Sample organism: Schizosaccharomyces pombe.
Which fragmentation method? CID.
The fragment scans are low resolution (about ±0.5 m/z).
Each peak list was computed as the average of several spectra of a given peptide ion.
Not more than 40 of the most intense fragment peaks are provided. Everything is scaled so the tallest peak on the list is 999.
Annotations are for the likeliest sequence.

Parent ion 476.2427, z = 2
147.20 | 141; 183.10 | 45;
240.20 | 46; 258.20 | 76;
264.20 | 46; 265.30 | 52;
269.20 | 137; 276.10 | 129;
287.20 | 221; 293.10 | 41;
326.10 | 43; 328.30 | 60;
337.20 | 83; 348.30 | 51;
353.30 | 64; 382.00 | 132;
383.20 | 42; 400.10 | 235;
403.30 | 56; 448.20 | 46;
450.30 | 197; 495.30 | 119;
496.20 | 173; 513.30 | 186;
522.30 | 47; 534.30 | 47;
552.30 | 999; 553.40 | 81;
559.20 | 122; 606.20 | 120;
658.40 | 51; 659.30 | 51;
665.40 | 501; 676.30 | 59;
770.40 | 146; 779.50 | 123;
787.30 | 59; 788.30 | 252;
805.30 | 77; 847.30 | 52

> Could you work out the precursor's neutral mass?
It is 950.471 Da, since (m/z − 1.00728) × 2 gives that value.

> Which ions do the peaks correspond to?
y1 +K = 147.20, y2 +E = 276.10, y4 +IY = 552.30, y5 +L = 665.40, y6 +N = 779.50, b3 +DGN = 287.20, b4 +L = 400.10, b5 +I = 513.30, b6 +Y = 676.30, b7 +E = 805.30, y2-H2O = 258.20, y4-H2O = 534.30, b3-H2O = 269.20, b5-H2O = 495.30, b5-NH3 = 496.20, b6-H2O = 658.40, b7-H2O = 787.30, b7-NH3 = 788.30, y4+i = 553.40

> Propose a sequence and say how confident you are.
DGNLIYEK
Confidence: high, 99%

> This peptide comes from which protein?
Uncharacterized oxidoreductase C26F1.07 (SPAC26F1.07, Q10494), residues 135 to 142.